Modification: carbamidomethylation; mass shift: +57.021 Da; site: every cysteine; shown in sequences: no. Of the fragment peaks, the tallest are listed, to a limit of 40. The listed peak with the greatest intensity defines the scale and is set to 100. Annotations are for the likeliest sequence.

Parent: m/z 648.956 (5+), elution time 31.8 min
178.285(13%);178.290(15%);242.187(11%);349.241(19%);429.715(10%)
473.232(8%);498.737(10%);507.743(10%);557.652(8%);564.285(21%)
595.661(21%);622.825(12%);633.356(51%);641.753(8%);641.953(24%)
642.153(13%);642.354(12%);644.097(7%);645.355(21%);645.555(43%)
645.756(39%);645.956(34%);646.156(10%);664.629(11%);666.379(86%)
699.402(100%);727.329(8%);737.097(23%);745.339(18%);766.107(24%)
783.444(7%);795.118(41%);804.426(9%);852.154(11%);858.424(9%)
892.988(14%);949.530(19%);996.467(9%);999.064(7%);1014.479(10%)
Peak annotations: 349.24 -> y6^2+ | 892.99 -> y17^2+ | 595.66 -> y17^3+ | 949.53 -> y18^2+ +L | 633.36 -> y18^3+ | 999.06 -> y19^2+ +V | 666.38 -> y19^3+ | 699.40 -> y20^3+ +V | 737.10 -> y21^3+ +L | 766.11 -> y22^3+ +S | 795.12 -> y23^3+ +S | 745.34 -> b7 | 858.42 -> b8 +L | 242.19 -> y2-18 | 783.44 -> y15-17^2+ | 727.33 -> b7-18 | 1014.48 -> b10-18 | 645.36 -> precursor-18^5+ | 645.56 -> precursor-17^5+ | 645.76 -> precursor-17^5+ isotope | 645.96 -> precursor-17^5+ 2nd isotope | 646.16 -> precursor-17^5+ 3rd isotope
Rank 1: QTDELTGLSSLVVLDSAERTAGGKDLRPALK [90%]
PTMs: none; Share of listed intensity explained: 75%; Bonds covered: 9 of 30; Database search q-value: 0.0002

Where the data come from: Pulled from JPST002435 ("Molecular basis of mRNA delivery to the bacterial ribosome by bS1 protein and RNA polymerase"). In terms of species, the sample is from Escherichia coli. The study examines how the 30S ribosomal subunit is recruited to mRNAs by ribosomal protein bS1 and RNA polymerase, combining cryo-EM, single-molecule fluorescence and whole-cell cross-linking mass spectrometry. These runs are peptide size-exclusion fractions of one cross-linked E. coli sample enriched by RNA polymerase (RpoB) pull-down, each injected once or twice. Sample conditions: fraction: peptide SEC fraction 6. Enzymatic digestion was performed using trypsin. Tandem mass spectra were obtained on Orbitrap Fusion Lumos by means of HCD fragmentation.